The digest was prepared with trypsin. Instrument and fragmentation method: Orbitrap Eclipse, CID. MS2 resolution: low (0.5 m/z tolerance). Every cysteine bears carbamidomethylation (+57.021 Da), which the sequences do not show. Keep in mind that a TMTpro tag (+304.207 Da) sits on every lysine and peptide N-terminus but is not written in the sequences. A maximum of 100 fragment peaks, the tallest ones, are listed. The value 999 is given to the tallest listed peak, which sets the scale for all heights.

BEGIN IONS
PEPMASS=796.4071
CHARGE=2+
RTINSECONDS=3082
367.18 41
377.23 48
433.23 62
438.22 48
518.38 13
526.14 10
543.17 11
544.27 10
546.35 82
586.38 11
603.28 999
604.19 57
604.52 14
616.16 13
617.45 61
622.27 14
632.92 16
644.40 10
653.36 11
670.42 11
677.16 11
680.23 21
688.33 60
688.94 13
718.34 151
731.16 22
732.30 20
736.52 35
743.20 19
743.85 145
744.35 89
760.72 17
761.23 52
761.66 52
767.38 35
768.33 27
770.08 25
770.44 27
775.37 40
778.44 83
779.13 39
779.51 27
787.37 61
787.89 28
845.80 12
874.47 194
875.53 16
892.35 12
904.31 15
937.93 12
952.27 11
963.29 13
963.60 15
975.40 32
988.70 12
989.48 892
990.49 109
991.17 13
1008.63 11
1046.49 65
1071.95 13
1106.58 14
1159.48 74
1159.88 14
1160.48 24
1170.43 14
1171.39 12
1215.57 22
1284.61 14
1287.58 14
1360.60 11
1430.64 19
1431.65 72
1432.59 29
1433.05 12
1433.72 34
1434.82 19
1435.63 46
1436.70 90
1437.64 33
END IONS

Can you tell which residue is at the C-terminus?
The residue is arginine (R).

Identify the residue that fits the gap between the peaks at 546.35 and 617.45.
The peaks are 71.10 apart, matching alanine (A) with residue mass 71.04.

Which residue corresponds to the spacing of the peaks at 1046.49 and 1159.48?
Subtraction gives 112.99, which matches the residue mass of leucine or isoleucine (L/I) (113.08).

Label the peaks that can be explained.
| m/z | ion |
|---|---|
| 377.23 | y3 +AMR |
| 603.28 | y5 +PE |
| 718.34 | y6 +D |
| 975.40 | y9 +AAD |
| 1046.49 | y10 +A |
| 1159.48 | y11 +I |
| 433.23 | b1 +Q |
| 546.35 | b2 +I |
| 617.45 | b3 +A |
| 688.33 | b4 +A |
| 874.47 | b6 +AD |
| 989.48 | b7 +D |
| 1215.57 | b9 +PE |
| 787.37 | precursor-H2O 2+ |
| 604.19 | y5 isotope |
| 875.53 | b6 isotope |
| 990.49 | b7 isotope |

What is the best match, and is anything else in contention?
QIAAADDPEAMR
Probability correct: 0.99
Also possible: -

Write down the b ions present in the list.
b1, b2, b3, b4, b6, b7 and b9.

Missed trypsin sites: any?
No missed cleavages.